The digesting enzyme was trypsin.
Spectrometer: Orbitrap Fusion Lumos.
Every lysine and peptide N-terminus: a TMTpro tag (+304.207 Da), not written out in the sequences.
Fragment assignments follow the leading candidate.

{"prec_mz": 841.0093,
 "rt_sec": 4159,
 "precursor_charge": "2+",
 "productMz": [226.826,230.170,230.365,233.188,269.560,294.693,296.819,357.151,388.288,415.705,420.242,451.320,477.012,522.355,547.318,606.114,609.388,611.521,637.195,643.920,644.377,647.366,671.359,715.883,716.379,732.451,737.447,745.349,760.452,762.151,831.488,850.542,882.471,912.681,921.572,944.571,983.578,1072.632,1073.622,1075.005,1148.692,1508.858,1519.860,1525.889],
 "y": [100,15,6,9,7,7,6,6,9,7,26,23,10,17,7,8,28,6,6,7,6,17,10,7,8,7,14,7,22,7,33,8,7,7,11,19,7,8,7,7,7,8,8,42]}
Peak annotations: y1+ +K at 451.320 | y2+ +A at 522.355 | y3+ +S at 609.388 | y4+ +Q at 737.447 | y6+ +AL at 921.572 | y8+ +NL at 1148.692 | b1+ +D at 420.242 | b3+ +LN at 647.366 | b4+ +L at 760.452 | b5+ +A at 831.488 | b6+ +L at 944.571 | b7+ +Q at 1072.632 | a4+ at 732.451
Proposed peptides:
  DLNLALQSAK, high
Modifications: only the fixed ones
Molecular formula: C62[13C]14H131N15[15N]4O22
Theoretical neutral mass: 1680.0067 Da
Precursor error: -1.6 ppm
Share of listed intensity explained: 39%
Bonds covered: 9 of 9
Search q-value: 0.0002
Residues the ladder does not order: none